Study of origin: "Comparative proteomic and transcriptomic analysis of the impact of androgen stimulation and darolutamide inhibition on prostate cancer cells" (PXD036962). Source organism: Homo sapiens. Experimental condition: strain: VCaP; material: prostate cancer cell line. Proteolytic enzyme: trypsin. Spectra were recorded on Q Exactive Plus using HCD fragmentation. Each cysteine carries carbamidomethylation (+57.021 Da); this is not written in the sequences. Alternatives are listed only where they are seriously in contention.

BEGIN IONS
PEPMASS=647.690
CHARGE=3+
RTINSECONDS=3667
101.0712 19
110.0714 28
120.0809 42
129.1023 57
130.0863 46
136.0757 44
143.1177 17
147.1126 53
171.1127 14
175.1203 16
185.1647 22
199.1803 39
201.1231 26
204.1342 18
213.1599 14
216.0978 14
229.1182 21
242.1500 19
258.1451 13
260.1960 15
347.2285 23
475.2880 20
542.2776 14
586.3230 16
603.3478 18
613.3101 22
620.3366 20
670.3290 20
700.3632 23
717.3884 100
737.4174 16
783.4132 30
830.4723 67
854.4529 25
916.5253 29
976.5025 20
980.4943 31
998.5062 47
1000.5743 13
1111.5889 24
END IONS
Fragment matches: y1 +K (147.1126); y2 +L (260.1960); y3 +S (347.2285); y4 +Q (475.2880); y5 +Q (603.3478); y6 +N (717.3884); y7 +L (830.4723); y9 +GL (1000.5743); b2 +LQ (242.1500); b4 +YH (542.2776); b5 +A (613.3101); b6 +G (670.3290); b7 +L (783.4132); b8 +A (854.4529); b10 +SG (998.5062); b11 +L (1111.5889); y1-H2O (129.1023); y1-NH3 (130.0863); y5-NH3 (586.3230); y6-NH3 (700.3632); b10-H2O (980.4943); internal GL-CO (143.1177); internal GL (171.1127); internal SL (201.1231); internal QS (216.0978); internal SGL (258.1451); imm(Q) (101.0712); imm(H) (110.0714); imm(Y) (136.0757)
Possible sequences:
1) LQYHAGLASGLLNQQSLK - 0.99
Modified residues: none
Monoisotopic mass: 1940.0480 Da
Share of listed intensity explained: 77%
Cleavages seen: 15 of 17
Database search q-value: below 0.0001
Neutral mass: 1940.048 Da